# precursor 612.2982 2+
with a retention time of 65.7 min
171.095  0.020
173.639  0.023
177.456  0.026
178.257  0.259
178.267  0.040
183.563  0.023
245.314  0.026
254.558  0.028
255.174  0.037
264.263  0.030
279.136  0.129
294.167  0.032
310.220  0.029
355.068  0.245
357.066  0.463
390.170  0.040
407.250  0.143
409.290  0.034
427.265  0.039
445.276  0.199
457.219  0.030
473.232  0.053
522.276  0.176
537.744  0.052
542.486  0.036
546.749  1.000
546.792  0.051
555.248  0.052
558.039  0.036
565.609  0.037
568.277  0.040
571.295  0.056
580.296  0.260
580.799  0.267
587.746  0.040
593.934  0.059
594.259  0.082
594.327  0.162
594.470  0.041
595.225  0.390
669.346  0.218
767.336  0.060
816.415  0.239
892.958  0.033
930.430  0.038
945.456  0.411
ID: RHLDFFEM[+15.9949]L (prob. 99%)
Elemental formula: C56H82N14O15S; Matched intensity: 54%; Bonds covered: 7 of 8; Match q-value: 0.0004; Protein match: Disheveled-associated activator of morphogenesis 1 (DAAM1, Q9Y4D1); Position in protein: 330-338; Protein's organism: Homo sapiens; Observed mass: 1222.582 Da
Explained peaks: 279.136: y2, 294.167: b2, 390.170: y3-H2O, 407.250: b3, 473.232: b7^2, 522.276: b4, 537.744: b8-H2O^2, 546.749: b8^2, 555.248: y4, 580.296: prec-CH4SO^2, 580.799: prec-CH4SO^2 M+1, 669.346: b5, 816.415: b6, 930.430: y7, 945.456: b7

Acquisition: Species of origin: Homo sapiens. Recorded for this sample: material: brain tumor tissue; clinical group: medulloblastoma; extract: HLA class I immunoprecipitation (W6/32). These peptides were analyzed without prior protease digestion. Setup: Orbitrap Fusion Lumos, CID.